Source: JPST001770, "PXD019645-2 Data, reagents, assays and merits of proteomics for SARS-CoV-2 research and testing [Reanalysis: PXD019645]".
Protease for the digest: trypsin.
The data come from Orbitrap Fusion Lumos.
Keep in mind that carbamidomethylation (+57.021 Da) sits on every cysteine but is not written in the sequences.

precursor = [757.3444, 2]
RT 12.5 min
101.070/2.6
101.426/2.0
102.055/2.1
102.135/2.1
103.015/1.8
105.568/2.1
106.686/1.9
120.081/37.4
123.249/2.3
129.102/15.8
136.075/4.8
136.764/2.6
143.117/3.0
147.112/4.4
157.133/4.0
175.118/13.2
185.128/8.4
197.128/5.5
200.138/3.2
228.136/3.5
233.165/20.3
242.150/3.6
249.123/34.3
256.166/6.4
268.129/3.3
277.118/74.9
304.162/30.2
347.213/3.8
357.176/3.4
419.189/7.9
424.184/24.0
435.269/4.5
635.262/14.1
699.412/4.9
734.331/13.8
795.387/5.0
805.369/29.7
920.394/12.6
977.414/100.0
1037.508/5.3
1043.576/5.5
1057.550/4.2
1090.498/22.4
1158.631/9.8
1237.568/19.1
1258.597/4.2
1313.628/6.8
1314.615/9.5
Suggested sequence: FEFIGDAVTDDER (confidence 99%)
Chemical formula: C66H96N16O25
Intensity explained: 72%
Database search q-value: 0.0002
Measured neutral mass: 1512.674 Da
Interpreted peaks: E immonium 102.055, F immonium 120.081, y1 175.118, a2 249.123, b2 277.118, y2 304.162, internal-IGDA 357.176, y3 419.189, b3 424.184, y5 635.262, y6 734.331, y7 805.369, y8 920.394, y9 977.414, y10 1090.498, y11 1237.568